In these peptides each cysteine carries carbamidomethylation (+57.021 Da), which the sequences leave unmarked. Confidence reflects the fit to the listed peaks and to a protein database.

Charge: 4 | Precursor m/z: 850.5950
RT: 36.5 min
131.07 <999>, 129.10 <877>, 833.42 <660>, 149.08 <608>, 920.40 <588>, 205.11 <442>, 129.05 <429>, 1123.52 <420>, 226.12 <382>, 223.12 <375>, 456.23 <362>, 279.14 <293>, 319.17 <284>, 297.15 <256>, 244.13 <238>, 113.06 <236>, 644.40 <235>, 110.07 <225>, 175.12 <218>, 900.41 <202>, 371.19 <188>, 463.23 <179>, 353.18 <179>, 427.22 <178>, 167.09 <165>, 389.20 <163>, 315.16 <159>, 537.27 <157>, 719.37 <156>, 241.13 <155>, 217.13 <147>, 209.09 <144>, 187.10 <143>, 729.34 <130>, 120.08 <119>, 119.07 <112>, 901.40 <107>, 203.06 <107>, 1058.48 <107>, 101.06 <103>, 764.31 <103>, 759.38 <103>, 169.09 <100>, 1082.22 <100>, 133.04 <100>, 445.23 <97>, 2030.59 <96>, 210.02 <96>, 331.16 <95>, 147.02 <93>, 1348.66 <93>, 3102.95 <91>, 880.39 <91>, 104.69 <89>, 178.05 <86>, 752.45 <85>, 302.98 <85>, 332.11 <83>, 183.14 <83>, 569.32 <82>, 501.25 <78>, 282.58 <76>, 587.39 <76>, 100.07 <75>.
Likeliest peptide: KSDEENCAVATCRPDEFQCSDGNCIHGSR, 90%
Formula: C132H207N45O53S4; Mass error: -7.6 ppm; Intensity explained: 14%; Organism: Homo sapiens; Precursor neutral mass: 3398.351 Da
Peak assignments:
mz,ion
175.12,y1
319.17,y3
456.23,y4
569.32,y5
729.34,y6
900.41,y8
331.16,b3
110.07,imm H
120.08,imm F
133.04,imm C(cam)

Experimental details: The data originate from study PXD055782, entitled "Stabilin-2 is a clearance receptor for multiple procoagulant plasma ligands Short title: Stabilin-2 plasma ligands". The sample originates from Homo sapiens. Protease: trypsin. Precursors were fragmented using HCD; instrument: Q Exactive.